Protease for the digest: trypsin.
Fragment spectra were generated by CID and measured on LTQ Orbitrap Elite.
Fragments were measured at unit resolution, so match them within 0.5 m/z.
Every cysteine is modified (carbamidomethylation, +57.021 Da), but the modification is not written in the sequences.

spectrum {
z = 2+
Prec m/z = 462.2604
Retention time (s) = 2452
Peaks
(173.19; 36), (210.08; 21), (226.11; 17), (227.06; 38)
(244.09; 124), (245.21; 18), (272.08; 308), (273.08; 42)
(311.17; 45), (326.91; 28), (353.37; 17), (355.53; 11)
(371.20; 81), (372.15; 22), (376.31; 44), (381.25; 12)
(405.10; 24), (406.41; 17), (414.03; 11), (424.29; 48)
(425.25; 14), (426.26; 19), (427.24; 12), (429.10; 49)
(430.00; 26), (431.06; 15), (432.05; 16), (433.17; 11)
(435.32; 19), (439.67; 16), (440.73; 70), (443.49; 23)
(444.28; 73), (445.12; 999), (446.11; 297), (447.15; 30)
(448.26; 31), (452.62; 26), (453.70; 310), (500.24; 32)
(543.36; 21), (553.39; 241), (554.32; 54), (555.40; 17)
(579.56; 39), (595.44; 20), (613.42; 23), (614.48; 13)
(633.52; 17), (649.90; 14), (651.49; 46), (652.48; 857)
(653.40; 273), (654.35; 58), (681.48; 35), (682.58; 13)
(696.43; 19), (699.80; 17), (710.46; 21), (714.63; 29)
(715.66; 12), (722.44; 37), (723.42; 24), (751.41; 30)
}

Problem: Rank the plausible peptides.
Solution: DGVVEITGK[Label:13C(6)]
Reliability: 99%

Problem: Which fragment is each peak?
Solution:
y2+	210.08
y3+	311.17
y4+	424.29
y5+	553.39
y6+	652.48
y7+	751.41
b2+	173.19
b3+	272.08
b4+	371.20
b5+	500.24
b6+	613.42
a3+	244.09
precursor-H2O++	453.70
b4+ 13C	372.15
y4+ 13C	425.25
y5+ 13C	554.32
y6+ 13C	653.40

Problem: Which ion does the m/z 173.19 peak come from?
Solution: m/z 173.19 is b2+: the first 2 residues (DG), charge 1+.

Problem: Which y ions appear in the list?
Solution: y2, y3, y4, y5, y6 and y7.

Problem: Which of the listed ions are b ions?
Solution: b2, b3, b4, b5 and b6.